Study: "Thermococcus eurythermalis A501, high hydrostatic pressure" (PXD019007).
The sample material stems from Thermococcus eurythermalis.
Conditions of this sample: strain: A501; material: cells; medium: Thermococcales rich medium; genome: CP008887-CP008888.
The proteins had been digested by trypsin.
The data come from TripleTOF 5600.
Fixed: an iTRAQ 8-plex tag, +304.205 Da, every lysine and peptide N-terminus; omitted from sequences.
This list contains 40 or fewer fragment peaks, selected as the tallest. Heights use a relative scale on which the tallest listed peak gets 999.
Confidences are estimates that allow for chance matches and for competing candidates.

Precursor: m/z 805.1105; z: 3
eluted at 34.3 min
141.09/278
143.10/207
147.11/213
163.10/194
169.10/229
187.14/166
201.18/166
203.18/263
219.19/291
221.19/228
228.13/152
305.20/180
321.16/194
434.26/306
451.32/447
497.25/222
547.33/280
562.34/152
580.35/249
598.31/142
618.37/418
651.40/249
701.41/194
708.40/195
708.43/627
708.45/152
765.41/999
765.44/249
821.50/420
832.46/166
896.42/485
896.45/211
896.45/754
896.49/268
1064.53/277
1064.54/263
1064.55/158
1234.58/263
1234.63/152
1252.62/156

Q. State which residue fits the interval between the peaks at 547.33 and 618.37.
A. Delta = 71.04; match: alanine (A) (residue mass 71.04).

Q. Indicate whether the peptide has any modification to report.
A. Yes, list oxidation on M4.

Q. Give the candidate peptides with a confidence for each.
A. ELAM[Oxidation]MPASTIQVLGAEK
How sure: very high, 98%

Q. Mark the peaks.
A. 169.10 [int(PA)]; 228.13 [int(QV)]; 434.26 [b1]; 451.32 [y1]; 547.33 [b2]; 580.35 [y2]; 618.37 [b3]; 651.40 [y3]; 701.41 [b4-CH4SO]; 708.43 [y4]; 765.41 [b4]; 821.50 [y5]; 896.45 [b5]; 1064.54 [b7]; 1234.63 [b9-H2O]; 1252.62 [b9]

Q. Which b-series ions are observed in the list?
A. b1, b2, b3, b4, b5, b7 and b9.

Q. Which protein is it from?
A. C/D box methylation guide ribonucleoprotein complex aNOP56 subunit (TEU_00595, A0A097QR59), residues 277 to 293.